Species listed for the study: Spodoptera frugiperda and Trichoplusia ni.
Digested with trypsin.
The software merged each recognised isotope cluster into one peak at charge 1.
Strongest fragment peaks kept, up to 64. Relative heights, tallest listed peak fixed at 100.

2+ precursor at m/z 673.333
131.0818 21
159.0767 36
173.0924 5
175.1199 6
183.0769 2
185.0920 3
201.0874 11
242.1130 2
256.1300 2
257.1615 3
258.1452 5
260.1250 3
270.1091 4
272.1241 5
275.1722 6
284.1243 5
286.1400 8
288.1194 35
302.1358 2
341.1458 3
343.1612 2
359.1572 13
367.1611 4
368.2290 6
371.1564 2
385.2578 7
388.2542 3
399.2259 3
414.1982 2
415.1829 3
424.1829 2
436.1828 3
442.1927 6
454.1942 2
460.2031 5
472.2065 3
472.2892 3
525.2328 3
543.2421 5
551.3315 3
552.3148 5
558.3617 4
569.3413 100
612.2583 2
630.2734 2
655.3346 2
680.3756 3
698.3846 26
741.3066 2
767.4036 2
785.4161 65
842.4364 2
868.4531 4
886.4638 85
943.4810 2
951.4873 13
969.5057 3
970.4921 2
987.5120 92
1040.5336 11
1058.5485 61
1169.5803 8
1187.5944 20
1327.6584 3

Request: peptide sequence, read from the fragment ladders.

The precursor ion (m/z 673.333, charge 2+) has a neutral mass of 1344.651 Da.

Beginning at water plus a proton (19.018), read the y ions from the C-terminus:
y1 175.1199: +156.1021 = R
y3 385.2578: +210.1379 = a gap that fits L/I + P (order open)
y4 472.2892: +87.0314 = S
y5 569.3413: +97.0521 = P
y6 698.3846: +129.0433 = E
y7 785.4161: +87.0315 = S
y8 886.4638: +101.0477 = T
y9 987.5120: +101.0482 = T
y10 1058.5485: +71.0365 = A
y11 1187.5944: +129.0459 = E
The whole peptide (MH+) lies 158.06 above the last y ion, matching a gap that fits A + S, or G + T (order open)

The b ions, taken from the N-terminus, build up from a proton (1.007):
b2 159.0767: +158.0694 = a gap that fits A + S, or G + T (order open)
b3 288.1194: +129.0427 = E
b4 359.1572: +71.0378 = A
b5 460.2031: +101.0459 = T

The steps fix <gap 158.0694>EATTSEPS<gap 210.1379>R, where a mass stands for residues that they leave open.

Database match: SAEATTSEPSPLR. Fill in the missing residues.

- SA: calculated 158.069, observed 158.0694
- PL: calculated 210.137, observed 210.1379
The peptide's calculated mass is 1344.652 Da.

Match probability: 99%
Fragment annotation: {"a2": 131.0818, "b2": 159.0767, "internal AT": 173.0924, "y1": 175.1199, "internal AE-H2O": 183.0769, "internal PS": 185.0920, "internal AE": 201.0874, "a3": 260.1250, "b3-H2O": 270.1091, "internal AEA": 272.1241, "internal EAT-H2O": 284.1243, "b3": 288.1194, "internal EAT": 302.1358, "b4-H2O": 341.1458, "b4": 359.1572, "y3-NH3": 368.2290, "y3": 385.2578, "internal TSEP": 415.1829, "b5-H2O": 442.1927, "b5": 460.2031, "y4": 472.2892, "b6-H2O": 543.2421, "y5-H2O": 551.3315, "y5-NH3": 552.3148, "y5": 569.3413, "b7-H2O": 630.2734, "y6-H2O": 680.3756, "y6": 698.3846, "y7-H2O": 767.4036, "y7": 785.4161, "y8-H2O": 868.4531, "y8": 886.4638, "y9-H2O": 969.5057, "y9-NH3": 970.4921, "y9": 987.5120, "y10-H2O": 1040.5336, "y10": 1058.5485, "y11-H2O": 1169.5803, "y11": 1187.5944}